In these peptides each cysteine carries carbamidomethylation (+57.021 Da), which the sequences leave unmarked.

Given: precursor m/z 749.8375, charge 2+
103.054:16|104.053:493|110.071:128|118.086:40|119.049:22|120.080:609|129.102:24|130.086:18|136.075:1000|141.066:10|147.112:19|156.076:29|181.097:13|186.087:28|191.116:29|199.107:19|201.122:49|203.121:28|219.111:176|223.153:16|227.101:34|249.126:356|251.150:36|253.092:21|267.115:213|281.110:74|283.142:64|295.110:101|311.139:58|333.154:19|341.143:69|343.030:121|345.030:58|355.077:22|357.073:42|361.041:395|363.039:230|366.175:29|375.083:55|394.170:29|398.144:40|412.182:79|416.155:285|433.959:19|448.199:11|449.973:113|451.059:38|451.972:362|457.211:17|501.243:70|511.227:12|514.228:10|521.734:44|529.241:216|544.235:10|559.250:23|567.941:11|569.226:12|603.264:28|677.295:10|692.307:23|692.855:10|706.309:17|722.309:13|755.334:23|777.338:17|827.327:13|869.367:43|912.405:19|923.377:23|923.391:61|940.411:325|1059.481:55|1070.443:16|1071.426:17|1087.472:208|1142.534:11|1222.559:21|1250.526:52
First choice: YDHLPENAFYMV
Confidence: secure
Theoretical neutral mass: 1497.6599 Da | Share of listed intensity explained: 71% | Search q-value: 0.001 | Protein: ATP synthase subunit beta (DASC09_041120, A0AAV5QQN3) | Observed mass: 1497.660 Da | Order not shown by the fragments: Y1-H3, P5-E6
Interpreted peaks: 118.086 (y1) | 249.126 (y2) | 412.182 (y3) | 559.250 (y4) | 416.155 (b3) | 529.241 (b4) | 755.334 (b6) | 869.367 (b7) | 940.411 (b8) | 1087.472 (b9) | 544.235 (b9^2+) | 1250.526 (b10) | 398.144 (b3-H2O) | 511.227 (b4-H2O) | 923.391 (b8-NH3) | 1070.443 (b9-NH3) | 501.243 (a4) | 1059.481 (a9) | 186.087 (int NA) | 191.116 (int AF-CO) | 199.107 (int PE-CO) | 219.111 (int AF) | 223.153 (int HL-CO) | 227.101 (int PE) | 251.150 (int HL) | 253.092 (int DH) | 267.115 (int YM-CO) | 283.142 (int FY-CO) | 295.110 (int YM) | 311.139 (int FY) | 333.154 (int NAF) | 341.143 (int PEN) | 366.175 (int DHL) | 722.309 (int PENAFY) | 104.053 (M immonium) | 110.071 (H immonium) | 120.080 (F immonium) | 136.075 (Y immonium)

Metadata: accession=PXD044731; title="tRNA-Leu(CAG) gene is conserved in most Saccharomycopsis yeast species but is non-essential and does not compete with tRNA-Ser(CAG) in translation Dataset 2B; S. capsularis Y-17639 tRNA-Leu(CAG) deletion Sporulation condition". The sample analysed here came from Saccharomycopsis capsularis. The study asks whether the conserved tRNA-Leu(CAG) gene in Saccharomycopsis yeasts, which translate CUG as serine, contributes to translation, particularly during sporulation. This dataset covers a tRNA-Leu(CAG) deletion strain of S. capsularis grown under sporulation conditions, analysed by shotgun proteomics to check how CUG codons are translated. Digestion was done with trypsin. Spectra were acquired on Q Exactive. Peaks come from MaxQuant's processed lists, in which most multiply charged fragments are given as 1+.